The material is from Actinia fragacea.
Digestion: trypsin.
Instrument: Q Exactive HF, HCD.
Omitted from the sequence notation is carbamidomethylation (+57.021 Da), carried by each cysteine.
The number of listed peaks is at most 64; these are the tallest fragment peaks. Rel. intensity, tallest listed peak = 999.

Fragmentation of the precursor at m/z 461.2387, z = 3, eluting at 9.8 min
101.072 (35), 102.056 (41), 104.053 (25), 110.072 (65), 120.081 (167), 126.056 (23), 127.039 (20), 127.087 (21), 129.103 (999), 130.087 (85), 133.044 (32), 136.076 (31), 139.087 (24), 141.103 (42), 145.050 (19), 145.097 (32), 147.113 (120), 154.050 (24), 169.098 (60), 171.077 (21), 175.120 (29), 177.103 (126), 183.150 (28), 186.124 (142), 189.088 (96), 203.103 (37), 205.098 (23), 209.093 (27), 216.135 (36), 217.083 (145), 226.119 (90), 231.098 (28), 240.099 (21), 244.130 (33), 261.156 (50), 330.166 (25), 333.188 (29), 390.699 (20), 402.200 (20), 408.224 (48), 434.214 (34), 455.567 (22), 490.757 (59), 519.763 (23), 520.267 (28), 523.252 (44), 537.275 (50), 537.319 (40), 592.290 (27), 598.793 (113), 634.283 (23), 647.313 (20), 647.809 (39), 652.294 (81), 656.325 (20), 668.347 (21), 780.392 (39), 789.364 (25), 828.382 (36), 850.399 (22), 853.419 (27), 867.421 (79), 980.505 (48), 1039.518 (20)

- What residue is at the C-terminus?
  K = lysine.

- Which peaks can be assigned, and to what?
  129.103 [y1-18], 120.081 [Imm-F], 186.124 [b2], 147.113 [y1], 598.793 [y10^2], 130.087 [y1-17], 652.294 [y5], 867.421 [y7], 169.098 [b2-17], 490.757 [y8^2], 261.156 [y2], 408.224 [y3], 980.505 [y8], 523.252 [y4], 102.056 [Imm-E], 780.392 [y6], 434.214 [y7^2], 244.130 [y2-17], 330.166 [internal-SEL], 634.283 [y5-18], 850.399 [y7-17], 402.200 [b4], 390.699 [y6^2]

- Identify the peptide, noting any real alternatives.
  GKSELSKEDFNK, 0.99

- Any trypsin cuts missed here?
  Missed sites: 2, after K2 and K7.